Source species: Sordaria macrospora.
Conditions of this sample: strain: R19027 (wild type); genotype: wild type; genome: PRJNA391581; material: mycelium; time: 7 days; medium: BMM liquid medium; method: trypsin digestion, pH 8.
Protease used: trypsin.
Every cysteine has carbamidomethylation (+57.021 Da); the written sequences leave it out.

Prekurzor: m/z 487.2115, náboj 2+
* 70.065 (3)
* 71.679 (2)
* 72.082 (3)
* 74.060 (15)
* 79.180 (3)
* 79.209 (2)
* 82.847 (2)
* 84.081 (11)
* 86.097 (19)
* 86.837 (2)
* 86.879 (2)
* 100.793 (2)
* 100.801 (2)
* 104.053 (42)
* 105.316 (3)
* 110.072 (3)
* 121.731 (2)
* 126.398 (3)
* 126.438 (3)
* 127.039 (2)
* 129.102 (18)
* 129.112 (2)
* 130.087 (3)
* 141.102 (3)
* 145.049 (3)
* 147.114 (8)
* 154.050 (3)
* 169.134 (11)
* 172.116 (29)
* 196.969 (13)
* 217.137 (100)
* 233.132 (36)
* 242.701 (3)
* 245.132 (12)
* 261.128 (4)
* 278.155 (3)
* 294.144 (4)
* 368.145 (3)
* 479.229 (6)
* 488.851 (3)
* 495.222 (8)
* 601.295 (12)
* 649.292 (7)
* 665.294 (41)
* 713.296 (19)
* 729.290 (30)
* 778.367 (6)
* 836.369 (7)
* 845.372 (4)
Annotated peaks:
ion	m/z
y1	147.11
y2	278.16
y4	479.23
y6	713.30
b2	261.13
y1-H2O	129.10
y1-NH3	130.09
a2	233.13
imm K-NH3	84.08
imm L/I	86.10
imm M	104.05
Top candidate: M(ox)LSM(ox)SNMK
Confidence in the match: about even
Not ruled out: MLSM(ox)SNM(ox)K (less likely); M(ox)LSMSNM(ox)K (less likely)
Precursor neutral mass: 972.408 Da